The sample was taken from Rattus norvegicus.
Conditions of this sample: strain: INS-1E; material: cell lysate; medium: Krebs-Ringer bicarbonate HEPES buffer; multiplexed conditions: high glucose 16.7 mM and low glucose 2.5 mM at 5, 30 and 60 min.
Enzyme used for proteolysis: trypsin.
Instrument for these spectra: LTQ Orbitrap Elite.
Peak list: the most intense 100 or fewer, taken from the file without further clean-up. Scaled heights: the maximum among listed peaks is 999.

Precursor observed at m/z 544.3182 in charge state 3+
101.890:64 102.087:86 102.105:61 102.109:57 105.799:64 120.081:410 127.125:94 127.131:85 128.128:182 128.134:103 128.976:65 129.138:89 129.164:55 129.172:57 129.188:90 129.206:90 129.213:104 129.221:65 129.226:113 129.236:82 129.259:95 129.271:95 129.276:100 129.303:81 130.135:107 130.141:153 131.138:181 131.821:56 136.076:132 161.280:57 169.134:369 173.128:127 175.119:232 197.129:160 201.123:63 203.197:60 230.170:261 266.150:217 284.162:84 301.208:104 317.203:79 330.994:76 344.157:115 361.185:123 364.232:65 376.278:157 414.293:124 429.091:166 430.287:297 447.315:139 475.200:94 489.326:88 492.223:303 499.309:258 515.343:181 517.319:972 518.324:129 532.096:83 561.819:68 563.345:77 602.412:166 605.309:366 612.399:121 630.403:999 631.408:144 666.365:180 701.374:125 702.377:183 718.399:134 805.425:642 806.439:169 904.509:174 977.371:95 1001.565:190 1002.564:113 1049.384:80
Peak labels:
* 630.403 = b4+
* 517.319 = b3+
* 805.425 = y7+
* 169.134 = int. PV-CO
* 605.309 = y5+
* 492.223 = y4+
* 430.287 = b2+
* 230.170 = intact tag
* 499.309 = b3-H2O+
* 175.119 = y1+
* 266.150 = int. PVS-H2O
* 128.128 = reporter ion
* 131.138 = reporter ion
* 602.412 = a4+
* 197.129 = int. PV
* 130.141 = reporter ion
* 631.408 = b4+ 13C
* 718.399 = y6+
* 518.324 = b3+ 13C
* 173.128 = int. LS-CO
* 361.185 = y3+
* 612.399 = b4-H2O+
* 344.157 = y3-NH3+
* 130.135 = reporter ion
* 128.134 = reporter ion
* 475.200 = y4-NH3+
* 127.125 = reporter ion
* 129.138 = reporter ion
* 489.326 = a3+
* 127.131 = reporter ion
* 284.162 = int. PVS
* 317.203 = b1+
* 201.123 = int. LS
Match: [+229.1629]-SLSIPVSLLMGER
ID confidence: very high
Theoretical neutral mass: 1629.9327 Da
Precursor error: +0.1 ppm
Matched intensity: 62%
Bond coverage: 10 of 12
Source protein: Lysosomal alpha-glucosidase (Gaa, Q6P7A9)
Residues: 935-947
Precursor neutral mass: 1629.933 Da
Stretches of unproven order: P5-V6, G11-E12